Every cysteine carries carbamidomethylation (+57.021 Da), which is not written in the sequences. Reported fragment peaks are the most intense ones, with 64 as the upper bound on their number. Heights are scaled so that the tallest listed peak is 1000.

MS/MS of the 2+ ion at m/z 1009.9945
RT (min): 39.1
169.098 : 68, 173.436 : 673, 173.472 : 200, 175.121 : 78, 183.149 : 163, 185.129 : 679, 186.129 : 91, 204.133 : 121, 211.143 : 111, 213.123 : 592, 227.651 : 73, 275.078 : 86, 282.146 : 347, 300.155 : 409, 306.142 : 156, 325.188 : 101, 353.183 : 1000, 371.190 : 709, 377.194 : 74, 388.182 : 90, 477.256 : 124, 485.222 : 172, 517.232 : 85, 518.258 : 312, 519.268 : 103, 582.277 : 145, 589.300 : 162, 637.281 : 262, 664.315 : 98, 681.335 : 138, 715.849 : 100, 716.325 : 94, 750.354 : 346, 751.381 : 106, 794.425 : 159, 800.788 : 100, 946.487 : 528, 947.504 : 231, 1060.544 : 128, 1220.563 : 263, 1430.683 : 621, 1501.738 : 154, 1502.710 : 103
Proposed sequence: (+26)-SVSAFAPICNPVLCSWGK
Probability: 85%
Modifications: an acetaldehyde adduct on the N-terminus; Precursor mass error: -0.5 ppm; Protein: S-formylglutathione hydrolase (Esd, Q9R0P3); Position in protein: 168-185; Species: Mus musculus
What each peak is: 204.133 y2 | 637.281 y5 | 750.354 y6 | 946.487 y8 | 1060.544 y9 | 1220.563 y10 | 1430.683 y12 | 715.849 y12^2+ | 1501.738 y13 | 751.381 y13^2+ | 213.123 b2 | 300.155 b3 | 371.190 b4 | 518.258 b5 | 589.300 b6 | 282.146 b3-18 | 353.183 b4-18 | 185.129 a2 | 169.098 internal AP | 183.149 internal PI-28 | 211.143 internal PI | 275.078 internal CN | 681.335 internal PICNPV

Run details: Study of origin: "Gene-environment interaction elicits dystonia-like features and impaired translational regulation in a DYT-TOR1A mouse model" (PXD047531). Sample source (organism): Mus musculus. Sample details: material: cerebral cortex; treatment: naive (no nerve injury); fraction: 5. Proteins were subjected to digestion with trypsin. These are HCD spectra acquired on Orbitrap Fusion.